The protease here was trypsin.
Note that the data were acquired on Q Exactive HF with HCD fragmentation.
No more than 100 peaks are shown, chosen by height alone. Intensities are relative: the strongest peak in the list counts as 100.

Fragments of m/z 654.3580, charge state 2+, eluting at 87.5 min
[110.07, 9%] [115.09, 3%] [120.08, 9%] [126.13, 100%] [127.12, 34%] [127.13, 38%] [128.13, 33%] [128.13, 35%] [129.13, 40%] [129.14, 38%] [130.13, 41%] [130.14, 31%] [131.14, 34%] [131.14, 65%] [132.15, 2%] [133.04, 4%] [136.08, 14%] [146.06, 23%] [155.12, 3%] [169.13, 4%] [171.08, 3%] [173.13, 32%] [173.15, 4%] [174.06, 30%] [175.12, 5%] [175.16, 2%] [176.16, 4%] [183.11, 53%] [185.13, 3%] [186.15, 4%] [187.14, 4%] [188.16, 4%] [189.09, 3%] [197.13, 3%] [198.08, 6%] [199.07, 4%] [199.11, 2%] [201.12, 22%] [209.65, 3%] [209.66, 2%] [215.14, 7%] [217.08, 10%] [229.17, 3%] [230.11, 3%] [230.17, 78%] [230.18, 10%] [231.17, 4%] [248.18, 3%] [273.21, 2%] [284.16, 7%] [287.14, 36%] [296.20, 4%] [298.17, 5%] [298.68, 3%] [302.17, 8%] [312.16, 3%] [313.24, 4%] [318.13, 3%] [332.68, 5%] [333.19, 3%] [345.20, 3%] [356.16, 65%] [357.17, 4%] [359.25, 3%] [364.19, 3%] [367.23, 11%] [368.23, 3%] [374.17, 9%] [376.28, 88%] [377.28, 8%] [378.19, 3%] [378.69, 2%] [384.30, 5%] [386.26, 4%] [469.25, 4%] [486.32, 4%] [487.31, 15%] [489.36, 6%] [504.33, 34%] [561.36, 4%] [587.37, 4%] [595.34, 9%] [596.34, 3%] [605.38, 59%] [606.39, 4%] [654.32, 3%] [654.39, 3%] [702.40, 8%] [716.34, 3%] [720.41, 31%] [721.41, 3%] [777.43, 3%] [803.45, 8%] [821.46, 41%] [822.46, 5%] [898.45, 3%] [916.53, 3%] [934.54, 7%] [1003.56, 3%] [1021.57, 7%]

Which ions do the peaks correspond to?
126.13 [reporter]; 127.12 [reporter]; 127.13 [reporter]; 128.13 [reporter]; 128.13 [reporter]; 129.13 [reporter]; 129.14 [reporter]; 130.13 [reporter]; 130.14 [reporter]; 131.14 [reporter]; 131.14 [reporter]; 132.15 [reporter isotope]; 146.06 [a1]; 173.13 [int. IS-28]; 174.06 [b1]; 183.11 [int. IS-18]; 187.14 [int. LT-28]; 189.09 [int. TD-28]; 197.13 [int. LT-18]; 199.07 [int. TD-18]; 201.12 [int. IS]; 215.14 [int. LT]; 217.08 [int. TD]; 230.11 [int. TQ]; 230.17 [cleaved tag]; 231.17 [cleaved tag isotope]; 284.16 [int. SLT-18]; 287.14 [b2]; 302.17 [int. SLT]; 318.13 [int. TDT]; 356.16 [b3-18]; 357.17 [b3-18 isotope]; 359.25 [y1-17]; 374.17 [b3]; 376.28 [y1]; 377.28 [y1 isotope]; 469.25 [b4-18]; 486.32 [y2-18]; 487.31 [y2-17]; 504.33 [y2]; 587.37 [y3-18]; 605.38 [y3]; 606.39 [y3 isotope]; 702.40 [y4-18]; 720.41 [y4]; 721.41 [y4 isotope]; 803.45 [y5-18]; 821.46 [y5]; 822.46 [y5 isotope]; 916.53 [y6-18]; 934.54 [y6]; 1003.56 [y7-18]; 1021.57 [y7]

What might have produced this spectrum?
(ac)-MISLTDTQK(tmt) - 99%

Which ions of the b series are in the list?
b1, b2 and b3.

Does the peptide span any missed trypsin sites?
No missed sites.

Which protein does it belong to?
Vesicle transport protein GOT1B (GOLT1B, Q9Y3E0), residues 1 to 9.

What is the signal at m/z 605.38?
The peak at m/z 605.38 belongs to y3, i.e. the last 3 residues (TQK), charge 1+.